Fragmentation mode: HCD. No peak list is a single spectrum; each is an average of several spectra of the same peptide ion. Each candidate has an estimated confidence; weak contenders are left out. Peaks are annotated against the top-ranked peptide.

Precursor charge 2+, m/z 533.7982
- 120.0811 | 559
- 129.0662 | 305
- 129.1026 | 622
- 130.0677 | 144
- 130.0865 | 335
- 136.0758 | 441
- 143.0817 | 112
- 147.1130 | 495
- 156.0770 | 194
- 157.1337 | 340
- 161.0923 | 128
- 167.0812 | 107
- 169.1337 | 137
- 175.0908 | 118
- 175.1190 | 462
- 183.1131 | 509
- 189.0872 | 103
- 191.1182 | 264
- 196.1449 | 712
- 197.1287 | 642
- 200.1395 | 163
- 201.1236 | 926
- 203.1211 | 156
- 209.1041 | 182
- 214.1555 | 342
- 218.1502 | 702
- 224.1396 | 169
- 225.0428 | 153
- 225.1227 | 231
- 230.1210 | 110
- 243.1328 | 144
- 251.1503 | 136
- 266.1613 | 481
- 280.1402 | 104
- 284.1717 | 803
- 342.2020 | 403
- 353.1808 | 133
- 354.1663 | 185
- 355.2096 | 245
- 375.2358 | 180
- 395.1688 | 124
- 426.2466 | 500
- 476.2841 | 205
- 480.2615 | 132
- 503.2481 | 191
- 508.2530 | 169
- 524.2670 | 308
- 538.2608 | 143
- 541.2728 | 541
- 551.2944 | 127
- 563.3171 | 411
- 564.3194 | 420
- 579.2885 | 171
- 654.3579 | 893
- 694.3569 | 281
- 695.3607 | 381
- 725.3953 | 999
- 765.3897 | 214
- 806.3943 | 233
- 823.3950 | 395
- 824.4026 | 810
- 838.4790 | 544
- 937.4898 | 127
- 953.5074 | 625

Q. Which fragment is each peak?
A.
y(1)-H2O+: 129.1026
y(1)-NH3+: 130.0865
y(1)+: 147.1130
a(2)+: 201.1236
y(2)-H2O+: 266.1613
internal AAH: 280.1402
y(2)+: 284.1717
b(3)+: 342.2020
y(3)+: 355.2096
internal DAAH: 395.1688
y(4)+: 426.2466
y(5)+: 541.2728
y(6)+: 654.3579
y(7)+: 725.3953
y(8)+: 838.4790
y(9)+: 953.5074

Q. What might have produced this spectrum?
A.
1) IDLALDAAHK: 99%

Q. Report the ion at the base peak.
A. The peak at m/z 725.3953 comes from y(7)+, that is, the last 7 residues (ALDAAHK), charge 1+.

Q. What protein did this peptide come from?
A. Aldehyde dehydrogenase B (aldB, P37685), residues 64 to 73.